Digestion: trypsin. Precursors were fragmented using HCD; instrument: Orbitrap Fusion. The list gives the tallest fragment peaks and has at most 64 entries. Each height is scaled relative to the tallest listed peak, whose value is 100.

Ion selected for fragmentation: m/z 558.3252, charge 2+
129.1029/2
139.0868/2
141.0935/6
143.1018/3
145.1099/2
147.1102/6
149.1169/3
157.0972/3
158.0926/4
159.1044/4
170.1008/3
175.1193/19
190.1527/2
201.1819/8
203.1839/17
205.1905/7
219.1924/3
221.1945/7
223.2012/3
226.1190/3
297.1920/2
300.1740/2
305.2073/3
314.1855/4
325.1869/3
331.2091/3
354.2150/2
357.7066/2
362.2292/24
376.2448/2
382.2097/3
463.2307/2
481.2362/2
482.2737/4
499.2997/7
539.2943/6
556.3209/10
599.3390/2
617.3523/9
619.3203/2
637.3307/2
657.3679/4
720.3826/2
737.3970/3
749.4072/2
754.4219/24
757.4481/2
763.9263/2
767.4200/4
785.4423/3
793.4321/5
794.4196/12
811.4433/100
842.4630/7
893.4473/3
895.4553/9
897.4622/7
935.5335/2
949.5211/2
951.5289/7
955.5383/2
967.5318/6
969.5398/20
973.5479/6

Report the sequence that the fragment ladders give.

Taking the precursor at m/z 558.3252 with its charge of 2+, we get a neutral mass of 1114.636 Da.

For the y series, read from the C-terminus and start from water plus a proton (19.018):
y1 175.1193: +156.1015 = R
y? 331.2091: +156.0898 = perhaps R, or G + V (order unknown)
y? 499.2997: +168.0906 = perhaps A + P (order unknown)
y? 556.3209: +57.0212 = G
y? 657.3679: +101.0470 = T
y? 754.4219: +97.0540 = P
From the last y ion up to MH+: 361.22 = G with the terminal +304.21

b-ion ladder, read starting at the N-terminus, from a single proton (1.007):
b1 362.2292: +361.2219 = G with the terminal +304.21
b? 617.3523: +255.1231 = a stretch that the mass alone does not identify
b? 785.4423: +168.0900 = perhaps A + P (order unknown)
b? 842.4630: +57.0207 = G
Last b ion to whole peptide (MH+, less water): 255.17 = perhaps R + V (order unknown)

Across the two ladders, b 842.4630 to the complement of y 175.1193: 99.07 = V

Sequence with mass gaps: (+304.21)-GPTG<168.0900>GVR.

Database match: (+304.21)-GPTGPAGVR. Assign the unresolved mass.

Gap 168.0900 -> PA (168.090)
The peptide's calculated mass is 1114.640 Da.

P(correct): 99%
Fragment annotation:
y1-NH3: 158.0926
y1: 175.1193
GPA internal: 226.1190
y3-NH3: 314.1855
PAGV internal: 325.1869
y3: 331.2091
b1: 362.2292
y5-NH3: 482.2737
y5: 499.2997
y6-NH3: 539.2943
y6: 556.3209
b4-H2O: 599.3390
b4: 617.3523
y7: 657.3679
y8-NH3: 737.3970
y8: 754.4219
a6: 757.4481
b6: 785.4423
b7: 842.4630